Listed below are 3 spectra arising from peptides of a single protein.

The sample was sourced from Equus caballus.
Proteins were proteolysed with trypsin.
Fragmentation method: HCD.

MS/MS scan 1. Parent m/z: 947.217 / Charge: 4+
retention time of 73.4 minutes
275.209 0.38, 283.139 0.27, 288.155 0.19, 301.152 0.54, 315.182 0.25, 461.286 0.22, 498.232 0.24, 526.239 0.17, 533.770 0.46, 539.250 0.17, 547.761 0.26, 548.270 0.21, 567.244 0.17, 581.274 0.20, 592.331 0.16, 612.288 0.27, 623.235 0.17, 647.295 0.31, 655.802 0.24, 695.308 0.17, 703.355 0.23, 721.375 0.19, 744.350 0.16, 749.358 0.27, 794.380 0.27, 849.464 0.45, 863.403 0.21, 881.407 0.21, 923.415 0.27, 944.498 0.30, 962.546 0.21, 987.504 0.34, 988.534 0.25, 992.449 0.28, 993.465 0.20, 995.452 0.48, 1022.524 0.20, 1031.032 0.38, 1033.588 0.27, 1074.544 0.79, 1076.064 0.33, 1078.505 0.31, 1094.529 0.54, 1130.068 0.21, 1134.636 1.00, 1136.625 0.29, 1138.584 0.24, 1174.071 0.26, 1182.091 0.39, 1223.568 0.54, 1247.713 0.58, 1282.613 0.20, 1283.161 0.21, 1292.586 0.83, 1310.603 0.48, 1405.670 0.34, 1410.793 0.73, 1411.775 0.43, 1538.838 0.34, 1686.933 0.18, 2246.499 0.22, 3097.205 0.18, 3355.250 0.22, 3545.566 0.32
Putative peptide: NSVNELSHNVESISQSSSSNFQYITALKEMWKK
Est. probability: 99%
Peak annotations: {"275.209": "y2 +KK", "461.286": "y3 +W", "592.331": "y4 +M", "721.375": "y5 +E", "849.464": "y6 +K", "962.546": "y7 +L", "1033.588": "y8 +A", "1134.636": "y9 +T", "1247.713": "y10 +I", "1410.793": "y11 +Y", "1538.838": "y12 +Q", "987.504": "y16(2+)", "1031.032": "y17(2+) +S", "1074.544": "y18(2+) +S", "1138.584": "y19(2+) +Q", "1182.091": "y20(2+) +S", "301.152": "b3 +NSV", "744.350": "b7", "881.407": "b8 +H", "995.452": "b9 +N", "498.232": "b9(2+)", "1094.529": "b10 +V", "547.761": "b10(2+)", "1223.568": "b11 +E", "612.288": "b11(2+)", "1310.603": "b12 +S", "655.802": "b12(2+)", "863.403": "b16(2+)", "288.155": "y4-NH3(2+)", "703.355": "y5-H2O", "1022.524": "y17-NH3(2+)", "1130.068": "y19-NH3(2+)", "283.139": "b3-H2O", "539.250": "b10-NH3(2+)", "1292.586": "b12-H2O", "647.295": "b12-NH3(2+)", "1405.670": "b13-H2O", "315.182": "WK internal"}

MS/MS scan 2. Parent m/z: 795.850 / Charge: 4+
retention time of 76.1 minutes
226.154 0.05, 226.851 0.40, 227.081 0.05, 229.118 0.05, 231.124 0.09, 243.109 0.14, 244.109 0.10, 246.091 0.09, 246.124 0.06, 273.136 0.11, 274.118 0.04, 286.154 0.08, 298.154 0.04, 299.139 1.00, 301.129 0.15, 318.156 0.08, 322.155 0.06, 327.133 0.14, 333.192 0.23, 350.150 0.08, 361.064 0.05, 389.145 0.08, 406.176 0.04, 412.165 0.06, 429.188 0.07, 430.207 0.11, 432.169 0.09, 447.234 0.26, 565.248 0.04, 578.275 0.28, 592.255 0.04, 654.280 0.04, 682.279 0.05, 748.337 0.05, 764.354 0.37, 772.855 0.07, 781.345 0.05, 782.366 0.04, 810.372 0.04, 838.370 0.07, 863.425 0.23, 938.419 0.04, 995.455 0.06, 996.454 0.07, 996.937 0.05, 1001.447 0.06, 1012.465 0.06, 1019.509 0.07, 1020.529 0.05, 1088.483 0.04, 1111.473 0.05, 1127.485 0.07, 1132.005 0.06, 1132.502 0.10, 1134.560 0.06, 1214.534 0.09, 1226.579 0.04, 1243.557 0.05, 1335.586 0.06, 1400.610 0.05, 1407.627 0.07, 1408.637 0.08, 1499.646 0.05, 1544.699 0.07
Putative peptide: YYWGGQYSWDMAKHGTDDGVVWMNWK
Est. probability: 99%
Peak annotations: {"333.192": "y2 +WK", "447.234": "y3 +N", "578.275": "y4 +M", "764.354": "y5 +W", "863.425": "y6 +V", "1019.509": "y8 +GV", "1134.560": "y9 +D", "1407.627": "y12 +GTD", "1544.699": "y13 +H", "772.855": "y13(2+)", "995.455": "y17(2+)", "1088.483": "y18(2+) +W", "1132.005": "y19(2+) +S", "327.133": "b2 +YY", "430.207": "y3-NH3", "299.139": "a2", "243.109": "GGQ internal", "244.109": "WG internal", "246.091": "MN internal", "246.124": "SW-CO internal", "273.136": "NW-CO internal", "274.118": "SW internal", "286.154": "VW internal", "301.129": "NW internal", "322.155": "YW-CO internal", "350.150": "YW internal", "389.145": "SWD internal", "429.188": "WGGQ internal", "432.169": "WMN internal", "1132.502": "y19(2+) iso1", "1408.637": "y12 iso1"}

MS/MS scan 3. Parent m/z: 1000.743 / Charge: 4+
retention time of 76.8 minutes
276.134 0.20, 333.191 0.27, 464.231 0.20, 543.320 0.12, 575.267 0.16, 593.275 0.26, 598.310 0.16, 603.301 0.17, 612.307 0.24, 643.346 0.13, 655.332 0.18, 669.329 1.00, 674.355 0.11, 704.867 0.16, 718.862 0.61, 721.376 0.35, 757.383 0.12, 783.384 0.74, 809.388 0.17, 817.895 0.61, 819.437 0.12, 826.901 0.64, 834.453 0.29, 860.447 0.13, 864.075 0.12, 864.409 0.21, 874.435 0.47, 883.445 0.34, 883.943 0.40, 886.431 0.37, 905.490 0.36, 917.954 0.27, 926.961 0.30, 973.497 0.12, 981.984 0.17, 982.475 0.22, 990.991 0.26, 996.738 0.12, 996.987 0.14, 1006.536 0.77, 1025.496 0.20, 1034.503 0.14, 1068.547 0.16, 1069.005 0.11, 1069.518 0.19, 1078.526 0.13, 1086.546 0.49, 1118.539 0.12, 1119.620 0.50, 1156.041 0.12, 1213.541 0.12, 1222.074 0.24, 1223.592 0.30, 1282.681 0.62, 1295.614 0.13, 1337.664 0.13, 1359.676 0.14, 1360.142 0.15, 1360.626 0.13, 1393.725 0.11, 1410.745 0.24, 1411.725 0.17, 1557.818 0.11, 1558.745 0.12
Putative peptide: SVRNSVNELSHNVESISQSSSSNFQYITALKEMWK
Est. probability: 99%
Peak annotations: {"333.191": "y2 +WK", "464.231": "y3 +M", "593.275": "y4 +E", "721.376": "y5 +K", "834.453": "y6 +L", "905.490": "y7 +A", "1006.536": "y8 +T", "1119.620": "y9 +I", "1282.681": "y10 +Y", "1410.745": "y11 +Q", "1557.818": "y12 +F", "643.346": "b6", "757.383": "b7 +N", "886.431": "b8 +E", "1086.546": "b10 +LS", "1223.592": "b11 +H", "612.307": "b11(2+)", "1337.664": "b12 +N", "669.329": "b12(2+)", "718.862": "b13(2+) +V", "783.384": "b14(2+) +E", "826.901": "b15(2+) +S", "883.445": "b16(2+) +I", "926.961": "b17(2+) +S", "990.991": "b18(2+) +Q", "1034.503": "b19(2+) +S", "1222.074": "b23(2+)", "1295.614": "b24(2+) +F", "864.075": "b24(3+)", "575.267": "y4-H2O", "1393.725": "y11-NH3", "1068.547": "b10-H2O", "1069.518": "b10-NH3", "603.301": "b11-H2O(2+)", "817.895": "b15-H2O(2+)", "874.435": "b16-H2O(2+)", "917.954": "b17-H2O(2+)", "981.984": "b18-H2O(2+)", "982.475": "b18-NH3(2+)", "1025.496": "b19-H2O(2+)", "1069.005": "b20-H2O(2+)", "1156.041": "b22-H2O(2+)", "276.134": "FQ internal", "864.409": "b24(3+) iso1", "883.943": "b16(2+) iso1"}

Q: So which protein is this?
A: Fibrinogen beta chain (FGB, F6PH38).

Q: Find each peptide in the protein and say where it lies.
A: SVRNSVNELSHNVESISQSSSSNFQYITALKEMWK (126-160), NSVNELSHNVESISQSSSSNFQYITALKEMWKK (129-161), YYWGGQYSWDMAKHGTDDGVVWMNWK (450-475).

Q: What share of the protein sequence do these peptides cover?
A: In residues: 62 of 495, or 13%.